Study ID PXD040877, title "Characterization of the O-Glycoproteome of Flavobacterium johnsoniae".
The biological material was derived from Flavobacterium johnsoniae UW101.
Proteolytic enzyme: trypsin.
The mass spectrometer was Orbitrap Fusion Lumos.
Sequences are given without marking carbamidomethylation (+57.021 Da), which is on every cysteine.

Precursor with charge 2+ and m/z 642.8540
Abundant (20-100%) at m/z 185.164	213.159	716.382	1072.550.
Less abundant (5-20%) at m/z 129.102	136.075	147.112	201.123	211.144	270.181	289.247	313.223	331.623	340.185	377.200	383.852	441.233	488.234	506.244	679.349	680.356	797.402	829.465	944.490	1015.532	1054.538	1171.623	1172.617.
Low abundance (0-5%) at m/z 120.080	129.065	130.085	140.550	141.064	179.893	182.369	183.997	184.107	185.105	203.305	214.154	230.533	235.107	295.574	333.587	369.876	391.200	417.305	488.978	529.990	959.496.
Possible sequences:
  IVGADLPLETEK (almost certain, 99%)
Theoretical neutral mass: 1283.6973 Da; Error: -3.0 ppm; Matched intensity: 76%; Bonds covered: 9 of 11; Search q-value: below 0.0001; From protein: Homoserine kinase (thrB, A5FGQ8)
Peak assignments:
a2: 185.164
y10: 1072.550
y6: 716.382
b2: 213.159
y7: 829.465
y8: 944.490
b3: 270.181
y9: 1015.532
y11+i: 1172.617
PLE internal: 340.185
LP internal: 211.144
y11: 1171.623
y1-H2O: 129.102
y1: 147.112
y3: 377.200
PLET internal: 441.233
y10-H2O: 1054.538
y4-H2O: 488.234
y4: 506.244
y1-NH3: 130.085
GA internal: 129.065